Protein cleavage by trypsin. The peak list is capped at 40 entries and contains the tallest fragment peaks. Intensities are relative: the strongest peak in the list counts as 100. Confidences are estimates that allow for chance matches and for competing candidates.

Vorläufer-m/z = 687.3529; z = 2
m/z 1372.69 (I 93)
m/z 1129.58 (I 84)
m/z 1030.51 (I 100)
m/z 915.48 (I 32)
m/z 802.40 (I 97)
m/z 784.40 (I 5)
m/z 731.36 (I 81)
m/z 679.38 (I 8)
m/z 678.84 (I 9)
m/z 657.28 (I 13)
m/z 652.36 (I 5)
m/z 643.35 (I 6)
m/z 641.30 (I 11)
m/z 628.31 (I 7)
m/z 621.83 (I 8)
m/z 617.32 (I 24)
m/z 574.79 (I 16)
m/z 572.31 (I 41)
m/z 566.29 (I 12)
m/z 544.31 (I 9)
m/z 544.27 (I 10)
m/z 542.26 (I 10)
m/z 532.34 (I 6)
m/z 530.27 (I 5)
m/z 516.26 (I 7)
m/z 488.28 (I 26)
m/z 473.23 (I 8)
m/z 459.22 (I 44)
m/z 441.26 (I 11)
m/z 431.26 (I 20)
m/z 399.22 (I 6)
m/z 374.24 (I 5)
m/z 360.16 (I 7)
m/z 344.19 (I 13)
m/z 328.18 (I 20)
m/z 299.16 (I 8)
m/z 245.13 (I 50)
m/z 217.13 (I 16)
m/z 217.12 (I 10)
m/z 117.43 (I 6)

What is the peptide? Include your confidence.
MLVDLANEGGLNK
How sure: 0.99
Not ruled out: -

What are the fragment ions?
374.24 = y(3)+, 431.26 = y(4)+, 488.28 = y(5)+, 617.32 = y(6)+, 731.36 = y(7)+, 802.40 = y(8)+, 915.48 = y(9)+, 1030.51 = y(10)+, 1129.58 = y(11)+, 621.83 = y(12)++, 245.13 = b(2)+, 344.19 = b(3)+, 459.22 = b(4)+, 572.31 = b(5)+, 643.35 = b(6)+, 784.40 = y(8)-H2O+, 217.13 = a(2)+, 678.84 = p-NH3++, 328.18 = int. LVD